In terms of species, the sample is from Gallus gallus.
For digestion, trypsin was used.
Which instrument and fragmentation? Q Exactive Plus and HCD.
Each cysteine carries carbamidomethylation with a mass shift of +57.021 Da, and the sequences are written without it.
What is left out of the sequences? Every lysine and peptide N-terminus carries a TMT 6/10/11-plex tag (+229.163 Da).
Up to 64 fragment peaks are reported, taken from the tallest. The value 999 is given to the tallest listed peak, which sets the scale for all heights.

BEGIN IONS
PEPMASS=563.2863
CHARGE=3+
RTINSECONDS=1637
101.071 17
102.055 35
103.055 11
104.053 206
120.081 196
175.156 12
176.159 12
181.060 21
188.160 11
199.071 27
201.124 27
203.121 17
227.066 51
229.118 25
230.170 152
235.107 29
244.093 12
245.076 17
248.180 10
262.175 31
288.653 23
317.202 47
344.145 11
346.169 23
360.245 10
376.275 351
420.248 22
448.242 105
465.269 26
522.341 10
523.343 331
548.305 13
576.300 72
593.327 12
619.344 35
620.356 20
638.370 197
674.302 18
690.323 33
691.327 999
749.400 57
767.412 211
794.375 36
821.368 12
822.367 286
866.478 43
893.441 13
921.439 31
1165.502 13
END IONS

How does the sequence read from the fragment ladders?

Precursor m/z 563.2863, charge 3+, neutral mass 1686.837 Da.

We read the y series from the C-terminus, starting from water plus a proton (19.018):
y1 376.275: +357.257 = K(+229.16)
y2 523.343: +147.068 = F
y3 638.370: +115.027 = D
y4 767.412: +129.042 = E
y5 866.478: +99.066 = V
Step from the final y ion to the whole peptide (MH+): 821.37 = a gap, not read here

In the b series, reading runs from the N-terminus and begins at a proton (1.007):
b1 317.202: +316.195 = S with the terminal +229.16
b2 448.242: +131.040 = M
b3 576.300: +128.058 = Q
b4 691.327: +115.027 = D
b5 822.367: +131.040 = M
b6 921.439: +99.072 = V
b8 1165.502: +244.063 = a gap that could be D + E
Last b -> MH+ - H2O (whole peptide): 504.33 = a gap that could be F + K(+229.16)

The matched peptide reads SMQDMVEDFK and has a calculated mass of 1686.836 Da.

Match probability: 0.99
Peak assignments: {"y(1)": 376.275, "y(2)": 523.343, "y(2)(2+)": 262.175, "y(3)": 638.370, "y(4)": 767.412, "y(5)": 866.478, "b(1)": 317.202, "b(2)": 448.242, "b(3)": 576.300, "b(4)": 691.327, "b(5)": 822.367, "b(6)": 921.439, "b(8)": 1165.502, "y(3)-H2O": 620.356, "y(4)-H2O": 749.400, "b(4)-NH3": 674.302, "a(2)": 420.248, "a(3)": 548.305, "a(5)": 794.375, "a(6)": 893.441, "VE-CO internal": 201.124, "ED-H2O internal": 227.066, "VE internal": 229.118, "QD internal": 244.093, "ED internal": 245.076, "VED internal": 344.145, "imm. Q": 101.071, "imm. E": 102.055, "imm. M": 104.053, "imm. F": 120.081, "cleaved tag": 230.170}